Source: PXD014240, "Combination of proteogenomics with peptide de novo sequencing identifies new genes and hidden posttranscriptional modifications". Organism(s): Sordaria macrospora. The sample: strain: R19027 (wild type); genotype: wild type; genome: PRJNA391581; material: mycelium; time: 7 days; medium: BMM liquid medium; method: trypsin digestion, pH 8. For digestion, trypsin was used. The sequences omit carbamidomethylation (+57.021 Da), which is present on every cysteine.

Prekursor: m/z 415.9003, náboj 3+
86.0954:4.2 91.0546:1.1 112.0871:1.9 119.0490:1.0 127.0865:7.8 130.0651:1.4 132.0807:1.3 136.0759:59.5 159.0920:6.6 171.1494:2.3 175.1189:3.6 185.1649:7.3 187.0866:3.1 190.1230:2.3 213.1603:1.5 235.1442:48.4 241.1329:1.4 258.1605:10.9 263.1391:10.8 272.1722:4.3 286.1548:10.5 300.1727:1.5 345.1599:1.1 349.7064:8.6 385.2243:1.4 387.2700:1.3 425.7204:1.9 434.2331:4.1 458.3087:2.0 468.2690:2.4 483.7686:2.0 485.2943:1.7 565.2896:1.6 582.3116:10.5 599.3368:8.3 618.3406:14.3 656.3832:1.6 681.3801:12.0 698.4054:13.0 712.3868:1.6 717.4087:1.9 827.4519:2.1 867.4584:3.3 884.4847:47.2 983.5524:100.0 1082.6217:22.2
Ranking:
#1 YVVWVNGRPR 99%
Molecular formula: C58H88N18O13
Calculated mass: 1244.6778 Da
Error: +1.0 ppm
Share of listed intensity explained: 86%
Source protein: Oxo-4-hydroxy-4-carboxy-5-ureidoimidazoline decarboxylase domain-containing protein (SMACR_02049, A0A8S8ZSE6)
Protein's organism: Sordaria macrospora
Measured neutral mass: 1244.679 Da
Stretches of unproven order: G7-R8
Peak assignments:
983.5524 → y8
136.0759 → Imm-Y
235.1442 → a2
884.4847 → y7
1082.6217 → y9
698.4054 → y6
681.3801 → y6-NH3
258.1605 → VW-CO internal
263.1391 → b2
286.1548 → VW internal
582.3116 → y5-NH3
349.7064 → y6++
599.3368 → y5
159.0920 → Imm-W
272.1722 → y2
434.2331 → y7-NH3++
175.1189 → y1
867.4584 → y7-NH3
468.2690 → y4-NH3
483.7686 → y8-NH3++
112.0871 → Imm-R-NH3
485.2943 → y4
300.1727 → y5++
385.2243 → VVW internal